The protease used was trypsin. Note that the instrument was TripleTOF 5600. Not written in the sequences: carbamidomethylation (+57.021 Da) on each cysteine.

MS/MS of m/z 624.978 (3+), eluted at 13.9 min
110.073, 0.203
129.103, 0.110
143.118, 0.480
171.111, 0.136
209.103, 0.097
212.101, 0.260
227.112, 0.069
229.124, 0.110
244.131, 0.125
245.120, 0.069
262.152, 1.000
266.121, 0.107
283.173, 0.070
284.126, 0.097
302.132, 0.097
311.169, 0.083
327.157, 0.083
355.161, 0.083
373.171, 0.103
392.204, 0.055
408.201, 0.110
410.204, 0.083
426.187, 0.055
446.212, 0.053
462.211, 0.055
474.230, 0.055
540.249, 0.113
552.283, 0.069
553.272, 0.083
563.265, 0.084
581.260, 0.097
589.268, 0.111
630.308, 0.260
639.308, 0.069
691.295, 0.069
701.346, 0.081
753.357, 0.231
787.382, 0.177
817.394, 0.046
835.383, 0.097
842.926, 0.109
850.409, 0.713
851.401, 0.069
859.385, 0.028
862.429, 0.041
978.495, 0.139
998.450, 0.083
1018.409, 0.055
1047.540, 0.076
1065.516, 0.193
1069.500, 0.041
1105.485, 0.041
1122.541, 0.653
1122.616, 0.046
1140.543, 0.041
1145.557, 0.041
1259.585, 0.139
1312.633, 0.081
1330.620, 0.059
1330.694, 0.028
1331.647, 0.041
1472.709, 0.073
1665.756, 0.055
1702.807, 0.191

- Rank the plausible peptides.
  AVETAAAHGSKPNVYDSR
P(correct): 0.99

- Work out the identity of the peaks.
  110.073: immonium H; 143.118: a2; 171.111: b2; 209.103: AH internal; 212.101: PN internal; 245.120: y2-NH3; 262.152: y2; 266.121: AHG internal; 302.132: ETA internal; 311.169: PNV internal; 373.171: ETAA internal; 474.230: PNVY internal; 540.249: y4; 552.283: b12-NH3^2; 553.272: y10-NH3^2; 630.308: y11^2; 639.308: y5; 701.346: y13^2; 753.357: y6; 787.382: y15^2; 850.409: y7; 978.495: y8; 1047.540: y9-H2O; 1065.516: y9; 1122.541: y10; 1312.633: y12-H2O; 1472.709: y14; 1702.807: y16

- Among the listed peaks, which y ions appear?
  y2, y4, y5, y6, y7, y8, y9, y10, y11, y13, y14, y15 and y16.

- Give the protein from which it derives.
  Protein-glutamine gamma-glutamyltransferase K (TGM1, P22758), residues 576 to 593.

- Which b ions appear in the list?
  b2.